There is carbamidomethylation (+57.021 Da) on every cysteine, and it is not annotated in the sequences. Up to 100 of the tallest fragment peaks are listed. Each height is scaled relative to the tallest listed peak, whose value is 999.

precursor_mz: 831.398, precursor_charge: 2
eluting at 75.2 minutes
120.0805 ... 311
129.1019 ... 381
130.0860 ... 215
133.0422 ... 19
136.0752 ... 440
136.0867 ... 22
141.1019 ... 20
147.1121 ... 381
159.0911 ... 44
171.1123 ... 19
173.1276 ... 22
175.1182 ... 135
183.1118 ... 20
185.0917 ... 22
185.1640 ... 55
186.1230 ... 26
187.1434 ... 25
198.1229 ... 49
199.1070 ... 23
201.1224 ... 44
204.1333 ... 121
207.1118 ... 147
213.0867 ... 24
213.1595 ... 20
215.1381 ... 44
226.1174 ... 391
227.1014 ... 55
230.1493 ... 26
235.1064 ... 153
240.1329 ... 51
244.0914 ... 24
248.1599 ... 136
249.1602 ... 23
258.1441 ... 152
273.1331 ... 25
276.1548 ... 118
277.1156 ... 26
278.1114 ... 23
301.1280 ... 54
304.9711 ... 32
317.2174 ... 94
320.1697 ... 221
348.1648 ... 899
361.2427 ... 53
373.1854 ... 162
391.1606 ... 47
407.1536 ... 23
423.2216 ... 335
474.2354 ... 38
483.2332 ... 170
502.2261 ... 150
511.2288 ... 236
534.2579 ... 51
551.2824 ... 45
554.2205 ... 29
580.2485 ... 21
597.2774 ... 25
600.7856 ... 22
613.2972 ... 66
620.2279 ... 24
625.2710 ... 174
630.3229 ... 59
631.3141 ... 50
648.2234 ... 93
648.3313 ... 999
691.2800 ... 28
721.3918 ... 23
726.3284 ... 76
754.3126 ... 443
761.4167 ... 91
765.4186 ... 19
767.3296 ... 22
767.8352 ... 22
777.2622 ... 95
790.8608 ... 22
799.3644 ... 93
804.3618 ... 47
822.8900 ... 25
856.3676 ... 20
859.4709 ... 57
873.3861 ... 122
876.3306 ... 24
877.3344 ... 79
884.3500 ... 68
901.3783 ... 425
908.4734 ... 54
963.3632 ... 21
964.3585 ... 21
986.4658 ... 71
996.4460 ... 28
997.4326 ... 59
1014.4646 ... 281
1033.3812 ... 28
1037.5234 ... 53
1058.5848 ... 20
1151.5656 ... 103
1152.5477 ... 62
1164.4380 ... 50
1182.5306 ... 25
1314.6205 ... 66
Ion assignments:
* 648.3313 = y5
* 348.1648 = b3
* 754.3126 = b6
* 136.0752 = Y immonium
* 901.3783 = b7
* 226.1174 = PQ internal
* 129.1019 = y1-H2O
* 147.1121 = y1
* 423.2216 = y3
* 120.0805 = F immonium
* 1014.4646 = b8
* 511.2288 = b4
* 320.1697 = a3
* 130.0860 = y1-NH3
* 625.2710 = b5
* 483.2332 = a4
* 373.1854 = PQF internal
* 258.1441 = y2-H2O
* 502.2261 = PQFE internal
* 873.3861 = a7
* 276.1548 = y2
* 1151.5656 = y9
* 761.4167 = y6
* 986.4658 = a8
* 884.3500 = b7-NH3
* 1314.6205 = y10
* 997.4326 = b8-NH3
* 630.3229 = y5-H2O
* 908.4734 = y7
* 301.1280 = HY internal
* 1037.5234 = y8
* 534.2579 = y4-NH3
* 198.1229 = PQ-CO internal
* 391.1606 = NEF internal
* 551.2824 = y4
* 554.2205 = YNEF internal
* 996.4460 = b8-H2O
* 277.1156 = EF internal
* 822.8900 = parent-NH3²⁺
* 597.2774 = a5
* 273.1331 = HY-CO internal
* 244.0914 = NE internal
* 407.1536 = YNE internal
* 278.1114 = YN internal
* 183.1118 = a2
Leading candidate: (pyro)-QVHYNEFIPQFEK, confident
Modified residues: cyclisation to pyroglutamate on the N-terminus | Chemical formula: C79H108N18O22 | Calculated mass: 1660.7886 Da | Explained intensity: 76% | Bond coverage: 10 of 12 | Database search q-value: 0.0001

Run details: The specimen is from Mus musculus. Conditions of this sample: material: male germ cells; fraction: fraction 2. The digestion used trypsin. Note that the data were acquired on Q Exactive HF with HCD fragmentation.